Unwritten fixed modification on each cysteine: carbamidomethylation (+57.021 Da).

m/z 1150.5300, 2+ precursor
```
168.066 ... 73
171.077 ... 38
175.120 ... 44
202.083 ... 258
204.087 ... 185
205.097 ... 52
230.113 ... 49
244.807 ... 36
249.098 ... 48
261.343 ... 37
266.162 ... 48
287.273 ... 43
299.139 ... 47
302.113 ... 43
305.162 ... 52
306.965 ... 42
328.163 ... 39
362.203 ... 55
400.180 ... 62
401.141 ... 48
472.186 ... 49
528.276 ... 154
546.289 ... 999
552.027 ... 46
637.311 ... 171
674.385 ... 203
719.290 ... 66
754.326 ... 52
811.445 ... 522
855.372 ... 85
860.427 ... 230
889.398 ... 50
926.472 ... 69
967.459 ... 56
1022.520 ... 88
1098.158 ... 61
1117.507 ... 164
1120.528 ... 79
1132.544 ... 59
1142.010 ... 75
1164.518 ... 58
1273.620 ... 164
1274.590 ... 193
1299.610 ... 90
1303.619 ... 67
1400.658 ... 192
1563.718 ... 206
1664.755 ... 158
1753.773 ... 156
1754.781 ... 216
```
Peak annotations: 362.203 y(3), 546.289 y(5), 674.385 y(6), 811.445 y(7), 926.472 y(8), 1299.610 y(11), 1400.658 y(12), 1563.718 y(13), 1664.755 y(14), 202.083 b(2), 1753.773 b(15), 528.276 y(5)-H2O, 719.290 b(7)-NH3, 205.097 internal-FG, 230.113 internal-TQ, 266.162 internal-HK, 400.180 internal-PSNT, 1754.781 b(15) 13C
Match: SNFGTQTYTCNVDHKPSNTK with an M+1 precursor
ID confidence: fairly confident, 90%
Mods: only the fixed ones | Intensity explained: 59% | Species: Homo sapiens

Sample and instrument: The specimen is from Homo sapiens. The sample: material: colon mucosa biopsy (sigmoid); clinical group: ulcerative colitis (non-inflamed tissue); method: nanoLC C18, Q Exactive Plus, positive DDA, label-free. Spectra were acquired by HCD fragmentation.